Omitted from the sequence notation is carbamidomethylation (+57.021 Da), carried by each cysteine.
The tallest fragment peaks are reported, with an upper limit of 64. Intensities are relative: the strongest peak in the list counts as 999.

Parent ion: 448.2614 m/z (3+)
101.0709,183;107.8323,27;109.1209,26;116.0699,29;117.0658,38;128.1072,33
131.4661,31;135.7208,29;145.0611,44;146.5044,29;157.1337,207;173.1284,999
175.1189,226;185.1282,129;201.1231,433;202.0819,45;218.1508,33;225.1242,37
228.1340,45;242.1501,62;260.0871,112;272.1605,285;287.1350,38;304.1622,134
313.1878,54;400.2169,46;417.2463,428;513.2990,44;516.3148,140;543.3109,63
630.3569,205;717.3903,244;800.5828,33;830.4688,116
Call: SLALQLSNVLER - very high, 99%
Formula: C58H103N17O19
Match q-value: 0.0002
Protein: Neuraminyllactose-binding hemagglutinin (F7218_05985, A0A7K1P149)
Protein positions: 84-95
Residues the ladder does not order: S1-L2, L4-Q5
Fragment annotation:
101.0709 → imm Q
157.1337 → int. LA-CO
173.1284 → a2
175.1189 → y1
185.1282 → int. LA
201.1231 → b2
202.0819 → int. SN
242.1501 → int. LQ
272.1605 → b3
287.1350 → y2-NH3
304.1622 → y2
313.1878 → int. ALQ
400.2169 → y3-NH3
417.2463 → y3
513.2990 → b5
516.3148 → y4
630.3569 → y5
717.3903 → y6
830.4688 → y7

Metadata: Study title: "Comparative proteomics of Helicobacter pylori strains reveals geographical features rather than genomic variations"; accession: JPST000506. Sample details: organism: Helicobacter pylori. Peptides were produced with trypsin as the protease.